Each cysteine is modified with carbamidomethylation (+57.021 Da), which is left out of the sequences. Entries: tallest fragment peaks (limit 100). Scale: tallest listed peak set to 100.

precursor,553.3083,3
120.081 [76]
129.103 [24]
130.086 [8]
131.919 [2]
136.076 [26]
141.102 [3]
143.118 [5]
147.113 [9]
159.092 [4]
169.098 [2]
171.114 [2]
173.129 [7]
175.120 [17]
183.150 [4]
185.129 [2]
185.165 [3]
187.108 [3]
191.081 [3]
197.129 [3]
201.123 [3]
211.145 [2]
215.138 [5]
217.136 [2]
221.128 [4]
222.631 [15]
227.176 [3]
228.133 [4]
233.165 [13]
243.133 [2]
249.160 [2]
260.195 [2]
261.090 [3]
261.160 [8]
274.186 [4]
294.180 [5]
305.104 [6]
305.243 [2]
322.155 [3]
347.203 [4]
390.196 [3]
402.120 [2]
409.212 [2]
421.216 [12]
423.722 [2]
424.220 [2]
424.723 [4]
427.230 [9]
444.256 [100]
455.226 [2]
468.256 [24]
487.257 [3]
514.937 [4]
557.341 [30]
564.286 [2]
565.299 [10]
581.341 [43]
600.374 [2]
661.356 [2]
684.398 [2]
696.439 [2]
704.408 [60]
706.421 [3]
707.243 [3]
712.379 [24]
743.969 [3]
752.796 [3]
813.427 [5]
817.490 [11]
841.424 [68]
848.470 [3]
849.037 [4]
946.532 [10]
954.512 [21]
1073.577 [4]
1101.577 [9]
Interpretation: RVPDLMEIFLPATR (very high)
Mods: none; Calculated monoisotopic mass: 1656.9021 Da; Mass error: +0.6 ppm; Intensity explained: 75%; Backbone bonds with an ion: 9 of 13; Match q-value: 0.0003; Order not shown by the fragments: R1-D4, A12-T13
Labelled peaks: 175.120 y1 | 347.203 y3 | 444.256 y4 | 222.631 y4(2+) | 557.341 y5 | 704.408 y6 | 817.490 y7 | 946.532 y8 | 468.256 b4 | 581.341 b5 | 712.379 b6 | 841.424 b7 | 421.216 b7(2+) | 954.512 b8 | 1101.577 b9 | 427.230 y4-17 | 120.081 b2-17(2+) | 813.427 a7 | 1073.577 a9 | 141.102 internal PA-28 | 169.098 internal PA | 183.150 internal LP-28 | 197.129 internal VP | 211.145 internal LP | 215.138 internal EI-28 | 233.165 internal IF-28 | 243.133 internal EI | 261.090 internal ME | 261.160 internal IF | 487.257 internal LMEI

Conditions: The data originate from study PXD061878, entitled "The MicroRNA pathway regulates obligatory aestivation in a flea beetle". This one is from Psylliodes chrysocephalus. Conditions of this sample: material: whole body, adult females (pool of 4). Cleavage enzyme: trypsin. Data were collected with HCD fragmentation on Q Exactive.